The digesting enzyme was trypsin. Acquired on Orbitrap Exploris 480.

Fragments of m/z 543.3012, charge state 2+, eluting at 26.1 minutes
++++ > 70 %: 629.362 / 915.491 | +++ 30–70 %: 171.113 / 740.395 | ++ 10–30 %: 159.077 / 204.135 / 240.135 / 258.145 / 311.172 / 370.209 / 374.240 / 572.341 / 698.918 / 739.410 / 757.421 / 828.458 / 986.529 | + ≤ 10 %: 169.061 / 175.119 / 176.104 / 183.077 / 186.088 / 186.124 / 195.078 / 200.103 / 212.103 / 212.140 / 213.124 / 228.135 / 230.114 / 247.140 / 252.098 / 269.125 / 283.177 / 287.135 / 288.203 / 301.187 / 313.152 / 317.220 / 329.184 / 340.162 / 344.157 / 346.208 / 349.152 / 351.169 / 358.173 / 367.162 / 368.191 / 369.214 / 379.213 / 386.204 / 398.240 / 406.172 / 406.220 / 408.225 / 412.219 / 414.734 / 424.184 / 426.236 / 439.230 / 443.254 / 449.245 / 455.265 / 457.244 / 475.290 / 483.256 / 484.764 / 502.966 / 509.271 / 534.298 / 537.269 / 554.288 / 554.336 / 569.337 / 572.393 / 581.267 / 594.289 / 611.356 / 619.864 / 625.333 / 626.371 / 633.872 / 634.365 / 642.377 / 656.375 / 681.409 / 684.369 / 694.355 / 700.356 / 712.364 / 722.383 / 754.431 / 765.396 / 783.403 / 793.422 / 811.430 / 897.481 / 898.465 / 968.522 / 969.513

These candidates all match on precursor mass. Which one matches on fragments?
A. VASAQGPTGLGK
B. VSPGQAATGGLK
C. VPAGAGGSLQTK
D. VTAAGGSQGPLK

It's A: VASAQGPTGLGK. Ion matches (b and y): 17 for A, 5 for B, 1 for C and 3 for D.

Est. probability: 99%
Ion assignments:
204.135	y2
317.220	y3
374.240	y4
475.290	y5
572.341	y6
629.362	y7
757.421	y8
379.213	y8^2
828.458	y9
414.734	y9^2
915.491	y10
986.529	y11
171.113	b2
258.145	b3
329.184	b4
457.244	b5
712.364	b8
186.124	y2-H2O
554.336	y6-H2O
611.356	y7-H2O
739.410	y8-H2O
740.395	y8-NH3
370.209	y8-H2O^2
811.430	y9-NH3
406.220	y9-NH3^2
897.481	y10-H2O
898.465	y10-NH3
449.245	y10-H2O^2
968.522	y11-H2O
484.764	y11-H2O^2
240.135	b3-H2O
311.172	b4-H2O
439.230	b5-H2O
594.289	b7-NH3
694.355	b8-H2O
301.187	a4
684.369	a8
534.298	precursor-H2O^2
159.077	internal AS
186.088	internal QG
200.103	internal AQ
212.103	internal ASA-H2O
228.135	internal GLG
230.114	internal ASA
269.125	internal SAQ-H2O
287.135	internal SAQ
313.152	internal GPTG
344.157	internal SAQG
358.173	internal ASAQ
369.214	internal PTGL
426.236	internal PTGLG